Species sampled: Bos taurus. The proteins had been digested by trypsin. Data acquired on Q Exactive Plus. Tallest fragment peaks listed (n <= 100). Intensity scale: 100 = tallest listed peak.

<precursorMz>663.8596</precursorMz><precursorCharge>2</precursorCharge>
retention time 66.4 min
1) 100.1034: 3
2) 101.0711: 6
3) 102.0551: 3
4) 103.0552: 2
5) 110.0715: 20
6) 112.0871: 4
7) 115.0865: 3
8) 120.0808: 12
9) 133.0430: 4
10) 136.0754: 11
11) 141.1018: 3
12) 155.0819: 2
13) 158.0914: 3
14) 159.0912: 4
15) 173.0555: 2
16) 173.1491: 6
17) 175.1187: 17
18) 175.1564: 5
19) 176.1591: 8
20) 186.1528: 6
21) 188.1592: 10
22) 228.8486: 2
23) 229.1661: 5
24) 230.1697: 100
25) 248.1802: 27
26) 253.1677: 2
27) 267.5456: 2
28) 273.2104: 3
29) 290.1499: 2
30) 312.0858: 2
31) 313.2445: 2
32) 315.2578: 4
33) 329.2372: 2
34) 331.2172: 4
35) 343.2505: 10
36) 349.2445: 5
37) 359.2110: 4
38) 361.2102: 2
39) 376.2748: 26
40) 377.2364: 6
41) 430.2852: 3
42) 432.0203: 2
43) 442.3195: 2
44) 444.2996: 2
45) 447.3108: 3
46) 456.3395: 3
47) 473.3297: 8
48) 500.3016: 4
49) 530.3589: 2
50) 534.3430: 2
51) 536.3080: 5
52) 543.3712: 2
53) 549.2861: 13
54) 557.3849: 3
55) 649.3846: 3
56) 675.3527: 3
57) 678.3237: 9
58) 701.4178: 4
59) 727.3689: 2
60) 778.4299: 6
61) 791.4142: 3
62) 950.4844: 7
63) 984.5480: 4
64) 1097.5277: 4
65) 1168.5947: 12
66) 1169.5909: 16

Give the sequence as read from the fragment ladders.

For the precursor at m/z 663.8596 in charge state 2+, the neutral mass is 1325.705 Da.

The y series goes from the C-terminus, and its starting value is water plus a proton (19.018):
y1 376.2748: +357.2570 = K(+229.16)
y2 536.3080: +160.0332 = C(+57.02)
y3 649.3846: +113.0766 = L/I
y4 778.4299: +129.0453 = E
y6 950.4844: +172.0545 = a mass that would fit D + G
From the final y ion to the whole peptide (MH+): 376.23 = F with the terminal +229.16

b series | from N-terminus | start H+ (1.007):
b1 377.2364: +376.2291 = F with the terminal +229.16
b3 549.2861: +172.0497 = a mass that would fit D + G
b4 678.3237: +129.0376 = E
b5 791.4142: +113.0905 = L/I
MH+ less water exceeds the last b ion by 517.29, corresponding to a mass that would fit C(+57.02) + K(+229.16)

Reading, N- to C-terminus: [TMT6plex]-F(172.0497 Da)ELC[Carbamidomethyl]K[TMT6plex] (unresolved stretches are given as masses). Read L as L or I.

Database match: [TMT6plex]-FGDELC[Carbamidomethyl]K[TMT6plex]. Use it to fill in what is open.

GD weighs 172.048, for the gap of 172.0497.
Total: 1325.706 Da calculated, 1325.705 Da from the precursor.

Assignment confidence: 95%
Annotated peaks: immonium E at 102.0551; immonium F at 120.0808; immonium C(cam) at 133.0430; tag ion at 230.1697; a1 at 349.2445; y1 at 376.2748; b1 at 377.2364; y2 at 536.3080; b3 at 549.2861; y3 at 649.3846; b4 at 678.3237; y4 at 778.4299; b5 at 791.4142; y6 at 950.4844